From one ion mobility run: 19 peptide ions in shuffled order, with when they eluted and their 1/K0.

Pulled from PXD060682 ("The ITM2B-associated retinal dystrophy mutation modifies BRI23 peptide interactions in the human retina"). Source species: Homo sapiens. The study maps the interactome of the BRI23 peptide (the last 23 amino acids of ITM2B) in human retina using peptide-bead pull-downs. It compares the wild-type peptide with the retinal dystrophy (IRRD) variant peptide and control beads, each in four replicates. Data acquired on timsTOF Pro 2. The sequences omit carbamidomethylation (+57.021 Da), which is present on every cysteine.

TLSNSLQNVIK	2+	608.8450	26.7	0.937
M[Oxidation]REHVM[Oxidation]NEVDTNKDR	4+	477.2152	5.2	0.784
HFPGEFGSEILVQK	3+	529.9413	30.8	0.861
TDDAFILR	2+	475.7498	25.5	0.813
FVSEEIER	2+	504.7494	14.4	0.855
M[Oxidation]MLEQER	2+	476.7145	12.6	0.821
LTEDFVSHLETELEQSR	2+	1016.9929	40.3	1.204
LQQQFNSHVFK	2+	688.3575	17.1	1.010
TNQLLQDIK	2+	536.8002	23.4	0.886
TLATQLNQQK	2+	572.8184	12.3	0.885
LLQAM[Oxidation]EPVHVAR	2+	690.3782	21.2	1.023
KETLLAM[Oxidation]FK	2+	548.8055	31.7	0.882
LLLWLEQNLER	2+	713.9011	41.5	1.023
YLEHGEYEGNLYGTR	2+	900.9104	17.5	1.103
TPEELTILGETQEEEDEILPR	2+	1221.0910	39.4	1.235
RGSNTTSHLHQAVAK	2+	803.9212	5.0	1.110
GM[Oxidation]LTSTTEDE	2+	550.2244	9.2	0.848
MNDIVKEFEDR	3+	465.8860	28.5	0.778
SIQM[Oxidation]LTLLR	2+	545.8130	37.6	0.878